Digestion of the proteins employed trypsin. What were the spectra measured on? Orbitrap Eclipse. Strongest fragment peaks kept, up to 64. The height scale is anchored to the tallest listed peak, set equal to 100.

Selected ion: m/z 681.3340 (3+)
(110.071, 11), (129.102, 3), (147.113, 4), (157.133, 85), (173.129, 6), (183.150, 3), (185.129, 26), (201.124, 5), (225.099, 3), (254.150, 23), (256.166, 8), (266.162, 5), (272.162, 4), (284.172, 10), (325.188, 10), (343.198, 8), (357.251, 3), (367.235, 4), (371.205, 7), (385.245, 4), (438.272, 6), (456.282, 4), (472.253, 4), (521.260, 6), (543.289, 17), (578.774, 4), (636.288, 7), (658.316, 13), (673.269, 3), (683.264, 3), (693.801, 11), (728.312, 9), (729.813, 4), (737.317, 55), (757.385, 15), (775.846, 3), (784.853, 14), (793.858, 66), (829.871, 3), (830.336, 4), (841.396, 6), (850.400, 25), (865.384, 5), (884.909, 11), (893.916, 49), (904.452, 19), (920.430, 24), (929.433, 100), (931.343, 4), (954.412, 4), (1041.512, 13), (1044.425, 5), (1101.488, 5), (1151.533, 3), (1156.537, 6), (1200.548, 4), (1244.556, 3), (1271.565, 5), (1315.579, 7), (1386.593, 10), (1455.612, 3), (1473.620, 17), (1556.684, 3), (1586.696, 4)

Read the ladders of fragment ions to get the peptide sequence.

The precursor ion (m/z 681.3340, charge 3+) has a neutral mass of 2040.980 Da.

The y series is read from the C-terminus and starts from water plus a proton (19.018):
y1 147.113: +128.095 = K
y2 284.172: +137.059 = H
y3 371.205: +87.033 = S
y4 472.253: +101.048 = T
y5 543.289: +71.036 = A
y6 658.316: +115.027 = D
y7 757.385: +99.069 = V
y8 904.452: +147.067 = F
y9 1041.512: +137.060 = H
y10 1156.537: +115.025 = D
y11 1271.565: +115.028 = D
y12 1386.593: +115.028 = D
y13 1473.620: +87.027 = S
y14 1586.696: +113.076 = L/I
Mass difference, last y ion to MH+: 455.29 = an unread stretch

Take a proton (1.007) as the start and read the b series from the N-terminus:
b2 185.129: +184.122 = a gap that may be A + L/I (this step gives no order)
b3 256.166: +71.037 = A
b4 343.198: +87.032 = S
b5 456.282: +113.084 = L/I

Reading, N- to C-terminus: [gap 184.122]ASLLSDDDHFVDATSHK (unresolved stretches are given as masses). L = Leu or Ile.

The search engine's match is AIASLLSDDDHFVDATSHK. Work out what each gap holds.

184.122 = AI (calculated 184.121)
The whole peptide comes to 2040.975 Da, against 2040.980 measured.

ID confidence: 0.99
Assignments:
y1	147.113
y2	284.172
y3	371.205
y4	472.253
y5	543.289
y6	658.316
y7	757.385
y8	904.452
y9	1041.512
y9++	521.260
y10	1156.537
y10++	578.774
y11	1271.565
y11++	636.288
y12	1386.593
y12++	693.801
y13	1473.620
y13++	737.317
y14	1586.696
y14++	793.858
y15++	850.400
y16++	893.916
y17++	929.433
b2	185.129
b3	256.166
b4	343.198
b5	456.282
y1-H2O	129.102
y2-H2O	266.162
y13-H2O	1455.612
y13-H2O++	728.312
y14-H2O++	784.853
y15-H2O++	841.396
y16-H2O++	884.909
y17-H2O++	920.430
b4-H2O	325.188
b5-H2O	438.272
a2	157.133
int. SL-CO	173.129
int. SL	201.124
int. SH	225.099
int. IAS-H2O	254.150
int. IAS	272.162
int. IASL	385.245
imm H	110.071